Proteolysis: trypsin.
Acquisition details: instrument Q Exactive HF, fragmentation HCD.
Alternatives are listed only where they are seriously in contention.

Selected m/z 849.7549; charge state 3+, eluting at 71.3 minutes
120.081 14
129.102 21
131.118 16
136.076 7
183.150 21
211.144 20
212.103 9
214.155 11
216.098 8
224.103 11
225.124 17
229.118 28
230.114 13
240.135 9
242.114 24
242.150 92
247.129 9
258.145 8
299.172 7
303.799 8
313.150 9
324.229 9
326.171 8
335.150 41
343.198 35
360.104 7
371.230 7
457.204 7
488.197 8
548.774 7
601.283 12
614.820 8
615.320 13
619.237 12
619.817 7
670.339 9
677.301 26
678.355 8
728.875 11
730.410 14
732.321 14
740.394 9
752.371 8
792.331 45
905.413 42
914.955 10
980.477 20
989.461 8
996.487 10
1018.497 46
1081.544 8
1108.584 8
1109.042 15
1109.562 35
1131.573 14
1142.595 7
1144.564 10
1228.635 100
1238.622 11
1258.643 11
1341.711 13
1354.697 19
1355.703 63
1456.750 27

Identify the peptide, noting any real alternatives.
ASTAGSLMN[Deamidated]DEKLPILIDNLDC[Carbamidomethyl]R
How sure: 0.95

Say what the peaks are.
1228.635 (y10) | 1018.497 (y8) | 792.331 (y6) | 905.413 (y7) | 335.150 (y2) | 677.301 (y5) | 242.114 (b3-H2O) | 980.477 (y16²⁺) | 1109.042 (y19²⁺) | 1131.573 (y9) | 230.114 (internal TAG) | 1341.711 (y11) | 1144.564 (y20²⁺) | 914.955 (y15²⁺) | 212.103 (internal TAG-H2O) | 313.150 (b4-H2O) | 324.229 (internal LPI) | 240.135 (internal GSL-H2O) | 258.145 (internal GSL) | 614.820 (y10²⁺) | 488.197 (internal N[Deamidated]DEK) | 216.098 (internal AGS) | 371.230 (internal EKL) | 457.204 (b6-H2O) | 360.104 (internal N[Deamidated]DE)

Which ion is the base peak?
The ion y10 gives the peak at m/z 1228.635; it corresponds to the last 10 residues (PILIDNLDCR), charge 1+.

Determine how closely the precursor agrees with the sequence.
Compared with the calculated m/z (849.7525), the error amounts to +2.8 ppm.

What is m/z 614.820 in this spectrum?
m/z 614.820 is due to y10²⁺, that is, the last 10 residues (PILIDNLDCR), charge 2+.